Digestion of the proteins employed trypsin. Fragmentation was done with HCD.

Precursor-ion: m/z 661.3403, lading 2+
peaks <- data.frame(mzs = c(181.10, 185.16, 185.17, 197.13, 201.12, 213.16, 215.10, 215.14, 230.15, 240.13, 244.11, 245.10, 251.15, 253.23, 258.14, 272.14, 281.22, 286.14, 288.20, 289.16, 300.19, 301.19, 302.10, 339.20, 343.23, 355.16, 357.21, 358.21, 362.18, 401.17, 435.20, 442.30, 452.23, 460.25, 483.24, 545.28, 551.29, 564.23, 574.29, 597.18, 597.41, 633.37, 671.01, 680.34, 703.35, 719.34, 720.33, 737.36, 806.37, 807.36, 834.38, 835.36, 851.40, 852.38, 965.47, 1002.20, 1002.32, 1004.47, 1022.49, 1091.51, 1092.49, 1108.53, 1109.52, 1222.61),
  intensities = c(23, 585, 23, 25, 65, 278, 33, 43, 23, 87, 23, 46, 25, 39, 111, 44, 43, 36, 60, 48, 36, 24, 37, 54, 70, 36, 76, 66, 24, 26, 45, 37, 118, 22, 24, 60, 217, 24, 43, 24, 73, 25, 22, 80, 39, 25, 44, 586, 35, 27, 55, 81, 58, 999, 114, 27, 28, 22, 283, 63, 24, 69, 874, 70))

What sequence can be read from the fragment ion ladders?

The precursor, m/z 661.3403 with charge state 2+, has neutral mass 1320.666 Da.

In the y series, reading runs from the C-terminus and begins at water plus a proton (19.018):
y2 289.16: +270.14 = a gap that fits N + R (order open)
y3 452.23: +163.07 = Y
y4 551.29: +99.06 = V
y5 680.34: +129.05 = E
y6 737.36: +57.02 = G
y7 852.38: +115.02 = perhaps D
y8 965.47: +113.09 = L/I
y9 1022.49: +57.02 = G
y10 1109.52: +87.03 = S
y11 1222.61: +113.09 = L/I
Difference between MH+ and the last y ion: 99.06 = V

Starting from a proton (1.007), the b series reads from the N-terminus:
b2 213.16: +212.15 = a gap that fits L/I + V (order open)
b3 300.19: +87.03 = S
b4 357.21: +57.02 = G

That gives VLSGL[115.02 Da]GEVY[270.14 Da]; these steps do not settle the rest. Read L as L or I.

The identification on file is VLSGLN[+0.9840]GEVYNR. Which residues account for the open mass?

N[+0.9840] weighs 115.027, for the gap of 115.02.
NR weighs 270.144, for the gap of 270.14.
Calculated mass 1320.667 Da; observed 1320.666 Da.

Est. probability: 0.99
Fragment annotation: 289.16 y2; 452.23 y3; 551.29 y4; 680.34 y5; 737.36 y6; 852.38 y7; 965.47 y8; 483.24 y8²⁺; 1022.49 y9; 1109.52 y10; 1222.61 y11; 213.16 b2; 300.19 b3; 357.21 b4; 272.14 y2-NH3; 435.20 y3-NH3; 719.34 y6-H2O; 720.33 y6-NH3; 834.38 y7-H2O; 835.36 y7-NH3; 1004.47 y9-H2O; 1091.51 y10-H2O; 1092.49 y10-NH3; 339.20 b4-H2O; 185.16 a2; 201.12 internal LS; 240.13 internal LSG-H2O; 258.14 internal LSG; 286.14 internal GLN[+0.9840]; 302.10 internal N[+0.9840]GE; 401.17 internal N[+0.9840]GEV